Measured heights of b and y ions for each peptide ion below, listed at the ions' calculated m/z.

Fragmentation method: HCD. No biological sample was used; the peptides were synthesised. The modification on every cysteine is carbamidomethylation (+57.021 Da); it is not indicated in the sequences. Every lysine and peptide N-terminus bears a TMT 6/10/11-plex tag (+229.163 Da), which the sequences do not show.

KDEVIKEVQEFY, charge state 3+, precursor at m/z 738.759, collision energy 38
182.081 39 y1
294.218 7 b1^2
329.150 28 y2
351.731 100 b2^2
416.252 64 b3^2
465.787 32 b4^2
522.329 17 b5^2
587.428 8 b1
700.958 25 b6^2
702.455 15 b2
765.479 68 b7^2
815.013 29 b8^2
831.498 14 b3
879.042 37 b9^2
930.566 21 b4
943.564 26 b10^2
1043.650 7 b5
1171.620 7 y7
1284.704 3 y8
1383.772 3 y9

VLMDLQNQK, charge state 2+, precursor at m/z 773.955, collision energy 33
329.239 75 b1
376.276 41 y1
442.323 46 b2
504.334 22 y2
573.363 23 b3
618.377 38 y3
688.390 100 b4
746.436 27 y4
801.474 25 b5
859.520 68 y5
929.533 26 b6
974.547 32 y6
1043.576 13 b7
1105.587 42 y7
1171.634 12 b8
1218.671 56 y8

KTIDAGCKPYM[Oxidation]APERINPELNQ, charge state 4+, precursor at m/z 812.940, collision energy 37
147.076 41 y1
261.119 37 y2
294.218 12 b1^2
344.742 20 b2^2
374.203 3 y3
401.284 18 b3^2
458.797 100 b4^2
494.316 9 b5^2
521.316 36 b8^3
522.826 6 b6^2
553.667 4 b9^3
587.428 10 b1
600.299 9 y5
602.842 11 b7^2
608.022 30 b10^3
657.033 14 b11^3
680.712 10 b12^3
688.476 2 b2
781.471 42 b8^2
801.560 2 b3
808.111 2 b15^3
883.820 14 b17^3
911.529 7 b10^2
916.587 27 b4
959.185 28 b19^3
983.527 6 y8
996.880 6 b20^3
1020.565 6 b12^2
1034.894 6 b21^3
1044.645 3 b6
1209.622 10 y10
1280.659 4 y11

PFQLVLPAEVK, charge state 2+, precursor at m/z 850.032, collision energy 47
327.223 3 b1
376.276 40 y1
474.291 39 b2
475.344 18 y2
602.350 100 b3
604.387 7 y3
675.424 4 y4
715.434 50 b4
772.477 21 y5
814.502 20 b5
885.561 4 y6
927.586 4 b6

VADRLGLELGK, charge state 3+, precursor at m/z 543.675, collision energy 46
329.239 46 b1
336.206 16 b4^2
376.276 25 y1
400.276 31 b2
421.258 6 b6^2
433.297 100 y2
477.800 3 b7^2
515.303 69 b3
542.322 21 b8^2
546.381 57 y3
557.861 19 y8^2
627.374 8 b10^2
650.893 7 y10^2
671.404 4 b4
675.424 32 y4
788.508 8 y5
845.529 24 y6
958.613 22 y7
1083.636 6 b8

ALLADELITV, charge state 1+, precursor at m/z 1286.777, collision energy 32
301.207 23 b1
414.291 43 b2
527.375 48 b3
598.413 28 b4
713.440 74 b5
842.482 100 b6
955.566 91 b7
1068.650 42 b8
1169.698 9 b9

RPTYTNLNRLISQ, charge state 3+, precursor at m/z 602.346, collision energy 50
147.076 61 y1
193.639 18 b1^2
234.108 42 y2
242.166 5 b2^2
292.690 9 b3^2
374.221 8 b4^2
386.271 29 b1
424.745 22 b5^2
481.766 100 b6^2
483.324 2 b2
529.801 2 y9^2
538.309 17 b7^2
584.372 7 b3
595.330 19 b8^2
616.378 4 y5
730.421 21 y6
747.435 2 b4
843.505 6 y7
848.483 4 b5
957.548 5 y8
962.526 16 b6
1058.595 4 y9
1075.610 2 b7
1189.653 6 b8
1419.759 1 y12

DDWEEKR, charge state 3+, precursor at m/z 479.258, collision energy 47
175.119 55 y1
266.692 26 y2^2
331.213 9 y3^2
345.197 35 b1
395.735 2 y4^2
460.224 100 b2
488.774 16 y5^2
532.377 1 y2
546.288 5 y6^2
646.303 15 b3
775.346 13 b4
790.462 1 y4
904.389 5 b5

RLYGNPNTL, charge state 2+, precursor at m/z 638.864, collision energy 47
132.102 17 y1
233.150 18 y2
360.224 19 b4^2
386.271 42 b1
417.245 73 b5^2
444.245 6 y4
465.772 42 b6^2
499.355 7 b2
522.793 20 b7^2
662.419 10 b3
719.440 36 b4
833.483 100 b5
930.536 4 b6
1044.579 7 b7

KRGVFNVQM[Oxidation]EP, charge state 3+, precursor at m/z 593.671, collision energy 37
116.071 60 y1
245.113 1 y2
372.268 2 b2^2
392.149 3 y3
400.779 1 b3^2
450.313 3 b4^2
523.847 5 b5^2
580.869 77 b6^2
630.403 55 b7^2
694.432 100 b8^2
767.950 9 b9^2
832.471 6 b10^2
1160.730 1 b6
1259.799 2 b7

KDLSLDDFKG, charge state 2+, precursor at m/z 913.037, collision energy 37
433.297 29 y2
565.845 6 b6^2
580.366 100 y3
587.428 30 b1
623.358 12 b7^2
695.393 42 y4
702.455 81 b2
810.419 10 y5
815.539 15 b3
875.521 10 b9^2
902.571 15 b4
923.504 6 y6
1010.536 10 y7
1015.655 7 b5
1123.620 19 y8
1130.682 34 b6
1238.647 11 y9
1245.709 45 b7
1392.777 5 b8

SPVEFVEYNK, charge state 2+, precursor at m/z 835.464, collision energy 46
317.202 100 b1
376.276 35 y1
414.255 8 b2
490.319 24 y2
513.323 32 b3
642.366 79 b4
653.382 19 y3
782.425 10 y4
789.434 25 b5
881.493 4 y5
888.503 7 b6
1017.545 4 b7
1028.561 2 y6

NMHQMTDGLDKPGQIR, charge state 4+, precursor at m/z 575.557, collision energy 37
175.119 27 y1
285.672 3 y5^2
288.203 3 y2
306.660 23 b3^2
344.213 29 b1
370.689 93 b4^2
416.262 2 y3
436.209 10 b5^2
464.301 100 y6^2
473.283 6 y4
475.254 76 b2
486.733 2 b6^2
521.814 12 y7^2
544.247 3 b7^2
563.305 2 y13^3
570.336 29 y5
572.758 4 b8^2
577.297 6 b11^3
578.356 6 y8^2
606.867 81 y9^2
608.991 2 y14^3
612.313 79 b3
664.380 39 y10^2
709.036 4 b15^3
714.904 71 y11^2
740.371 11 b4
780.424 57 y12^2
844.454 10 y13^2
865.442 2 b11^2
927.594 3 y6